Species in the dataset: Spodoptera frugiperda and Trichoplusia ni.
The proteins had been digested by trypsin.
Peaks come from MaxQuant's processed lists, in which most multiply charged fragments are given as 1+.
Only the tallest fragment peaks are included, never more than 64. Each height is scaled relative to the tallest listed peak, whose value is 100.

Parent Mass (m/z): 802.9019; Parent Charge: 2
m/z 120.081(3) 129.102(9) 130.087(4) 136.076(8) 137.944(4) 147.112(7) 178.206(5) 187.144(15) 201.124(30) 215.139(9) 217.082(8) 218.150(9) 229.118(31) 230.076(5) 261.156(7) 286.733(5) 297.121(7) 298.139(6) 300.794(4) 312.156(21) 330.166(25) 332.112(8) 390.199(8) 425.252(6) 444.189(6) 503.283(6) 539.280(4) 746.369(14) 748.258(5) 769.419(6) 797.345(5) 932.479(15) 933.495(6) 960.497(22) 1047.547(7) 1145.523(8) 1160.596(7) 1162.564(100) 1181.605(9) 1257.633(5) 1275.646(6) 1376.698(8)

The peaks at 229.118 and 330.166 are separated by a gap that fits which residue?
The distance between the peaks is 101.048, which fits the residue mass of threonine (T), 101.048.

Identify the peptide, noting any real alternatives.
IDTLN[Deamidated]STLNELENK - very strong

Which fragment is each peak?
{"y1+": 147.112, "y2+": 261.156, "y3+": 390.199, "y4+": 503.283, "y8+": 960.497, "y9+": 1047.547, "y10+": 1162.564, "y11+": 1275.646, "y12+": 1376.698, "b2+": 229.118, "b3+": 330.166, "b7+": 746.369, "y1-H2O+": 129.102, "y1-NH3+": 130.087, "y10-NH3+": 1145.523, "y11-H2O+": 1257.633, "b3-H2O+": 312.156, "a2+": 201.124, "int(TL-CO)": 187.144, "int(TL)": 215.139, "int(DT)": 217.082}